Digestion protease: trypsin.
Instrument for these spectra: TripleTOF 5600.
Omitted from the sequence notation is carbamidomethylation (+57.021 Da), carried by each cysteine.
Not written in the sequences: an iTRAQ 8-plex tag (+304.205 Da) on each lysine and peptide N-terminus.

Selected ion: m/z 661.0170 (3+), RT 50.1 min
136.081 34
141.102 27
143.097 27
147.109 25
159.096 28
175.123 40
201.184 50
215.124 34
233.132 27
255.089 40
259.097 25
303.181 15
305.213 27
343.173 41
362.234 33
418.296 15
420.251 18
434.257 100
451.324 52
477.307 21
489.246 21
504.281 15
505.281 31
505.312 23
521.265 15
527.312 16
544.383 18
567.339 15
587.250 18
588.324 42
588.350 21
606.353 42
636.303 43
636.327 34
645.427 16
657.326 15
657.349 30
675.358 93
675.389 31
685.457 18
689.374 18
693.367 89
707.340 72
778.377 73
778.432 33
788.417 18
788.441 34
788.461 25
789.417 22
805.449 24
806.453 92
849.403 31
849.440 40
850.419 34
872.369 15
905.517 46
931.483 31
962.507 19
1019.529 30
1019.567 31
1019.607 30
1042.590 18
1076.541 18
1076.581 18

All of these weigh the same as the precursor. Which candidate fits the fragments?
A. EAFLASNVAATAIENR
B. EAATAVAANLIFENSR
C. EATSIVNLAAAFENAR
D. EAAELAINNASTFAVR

Choice C, EATSIVNLAAAFENAR.

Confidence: 0.99
Interpreted peaks: 305.213 (tag ion), 343.173 (y3-NH3), 434.257 (b1), 489.246 (y4), 505.281 (b2), 588.324 (b3-H2O), 636.303 (y5), 636.327 (y12-NH3^2), 675.358 (b4-H2O), 693.367 (b4), 707.340 (y6), 778.377 (y7), 788.441 (b5-H2O), 806.453 (b5), 849.403 (y8), 905.517 (b6), 962.507 (y9), 1019.567 (b7), 1076.541 (y10)